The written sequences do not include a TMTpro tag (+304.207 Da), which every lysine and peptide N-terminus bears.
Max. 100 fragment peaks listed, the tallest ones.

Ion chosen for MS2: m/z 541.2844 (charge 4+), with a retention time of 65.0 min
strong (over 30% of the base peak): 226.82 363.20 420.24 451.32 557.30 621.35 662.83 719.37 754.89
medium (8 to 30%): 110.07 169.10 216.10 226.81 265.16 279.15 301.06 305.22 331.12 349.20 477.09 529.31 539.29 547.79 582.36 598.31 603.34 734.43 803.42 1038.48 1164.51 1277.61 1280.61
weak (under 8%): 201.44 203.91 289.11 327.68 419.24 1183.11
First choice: unidentified
Measured neutral mass: 2161.108 Da

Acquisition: Cleavage enzyme: trypsin. Tandem mass spectra were obtained on Orbitrap Fusion Lumos.